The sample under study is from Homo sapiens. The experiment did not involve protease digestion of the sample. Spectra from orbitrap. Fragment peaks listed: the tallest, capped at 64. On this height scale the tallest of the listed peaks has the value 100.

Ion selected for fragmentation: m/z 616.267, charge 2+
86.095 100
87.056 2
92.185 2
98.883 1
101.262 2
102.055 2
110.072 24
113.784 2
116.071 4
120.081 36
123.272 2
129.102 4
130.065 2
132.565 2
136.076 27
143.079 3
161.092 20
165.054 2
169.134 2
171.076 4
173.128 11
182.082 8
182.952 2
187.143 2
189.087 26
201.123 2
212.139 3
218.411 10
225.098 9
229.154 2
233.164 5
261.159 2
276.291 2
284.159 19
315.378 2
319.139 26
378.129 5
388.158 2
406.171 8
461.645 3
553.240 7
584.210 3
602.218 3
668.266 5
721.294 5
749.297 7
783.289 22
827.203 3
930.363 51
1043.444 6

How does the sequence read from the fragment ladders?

Charge 2+ and m/z 616.267 put the neutral mass of the precursor at 1230.519 Da.

With water plus a proton (19.018) as the starting point, the y ladder from the C-terminus reads:
y1 182.082: +163.064 = Y
y2 319.139: +137.057 = H
y3 406.171: +87.032 = S
y4 553.240: +147.069 = F
y5 668.266: +115.026 = D
y6 783.289: +115.023 = D
y7 930.363: +147.074 = F
y8 1043.444: +113.081 = L/I
The gap from the last y ion to the whole peptide (MH+) is 188.08, which corresponds to perhaps S + T (order unknown)

Reading, N- to C-terminus: <188.08>LFDDFSHY (unresolved stretches are given as masses). Mass does not tell L from I, so L stands for either.

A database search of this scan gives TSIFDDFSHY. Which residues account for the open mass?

- TS: calculated 188.080, observed 188.08
Peptide mass: 1230.519 Da (calculated).

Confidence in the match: 0.99
Identified fragments: 86.095 = immonium L/I, 110.072 = immonium H, 120.081 = immonium F, 136.076 = immonium Y, 161.092 = a(2), 171.076 = b(2)-H2O, 173.128 = internal SI-CO, 182.082 = y(1), 189.087 = b(2), 201.123 = internal SI, 225.098 = internal SH, 233.164 = internal IF-CO, 261.159 = internal IF, 284.159 = b(3)-H2O, 319.139 = y(2), 378.129 = internal FDD, 388.158 = y(3)-H2O, 406.171 = y(3), 553.240 = y(4), 668.266 = y(5), 783.289 = y(6), 930.363 = y(7), 1043.444 = y(8)